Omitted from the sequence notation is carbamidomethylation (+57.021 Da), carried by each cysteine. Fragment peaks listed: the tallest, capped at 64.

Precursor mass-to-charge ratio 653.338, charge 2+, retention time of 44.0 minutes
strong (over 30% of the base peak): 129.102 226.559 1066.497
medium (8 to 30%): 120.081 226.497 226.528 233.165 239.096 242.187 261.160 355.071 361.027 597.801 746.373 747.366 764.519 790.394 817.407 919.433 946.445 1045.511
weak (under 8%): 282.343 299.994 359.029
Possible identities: {"LFVEAPTQTGDK": "probable"}
Modified residues: none
Formula: C58H92N14O20
Monoisotopic mass: 1304.6612 Da
Intensity explained: 37%
Backbone bonds with an ion: 4 of 11
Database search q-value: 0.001
Residues the ladder does not order: L1-F2, P6-K12
Fragment assignments: 120.081 Imm-F; 129.102 y1-H2O; 233.165 a2; 261.160 b2; 746.373 y7; 817.407 y8; 946.445 y9; 1045.511 y10

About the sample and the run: Sample: Fervidobacterium gondwanense DSM 13020. Conditions of this sample: strain: DSM 13020; genome: CP126501. The protease used was trypsin. Run on Orbitrap Exploris 480.